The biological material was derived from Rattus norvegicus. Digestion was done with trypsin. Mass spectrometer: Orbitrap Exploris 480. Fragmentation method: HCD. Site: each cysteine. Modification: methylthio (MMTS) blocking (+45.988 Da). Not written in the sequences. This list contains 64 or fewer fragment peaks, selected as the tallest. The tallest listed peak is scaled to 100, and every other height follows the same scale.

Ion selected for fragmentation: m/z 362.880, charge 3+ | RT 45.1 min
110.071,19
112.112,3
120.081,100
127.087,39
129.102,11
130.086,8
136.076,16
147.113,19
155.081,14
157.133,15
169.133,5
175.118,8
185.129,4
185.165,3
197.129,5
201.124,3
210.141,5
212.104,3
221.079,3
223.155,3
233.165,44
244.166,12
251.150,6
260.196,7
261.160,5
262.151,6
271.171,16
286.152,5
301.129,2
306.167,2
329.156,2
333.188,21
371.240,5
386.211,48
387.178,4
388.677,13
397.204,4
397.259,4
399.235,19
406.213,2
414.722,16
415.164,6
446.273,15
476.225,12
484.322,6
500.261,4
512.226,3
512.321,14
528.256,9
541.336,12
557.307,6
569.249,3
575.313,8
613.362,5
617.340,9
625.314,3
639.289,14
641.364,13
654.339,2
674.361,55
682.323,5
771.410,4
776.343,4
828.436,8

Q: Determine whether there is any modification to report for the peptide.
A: Modifications to report: none.

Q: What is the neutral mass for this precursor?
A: Subtract 1.00728 from the m/z and multiply the result by 3: 1085.618 Da.

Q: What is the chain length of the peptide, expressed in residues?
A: Length: 9 residues.

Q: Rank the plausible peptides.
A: RELLELASR
Chance of being right: 0.99
Also possible: none

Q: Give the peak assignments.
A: y1 (175.118), y2 (262.151), y3 (333.188), y4 (446.273), y5 (575.313), b2 (286.152), b3 (399.235), b4 (512.321), b5 (641.364), y5-H2O (557.307), a3 (371.240), a4 (484.322)
Probably mixed in: FIGPGGYHLK (3+, m/z 363.53): y1 (147.113), y2 (260.196), b2 (261.160), y3 (397.259), y5 (617.340), y6 (674.361), y8 (828.436)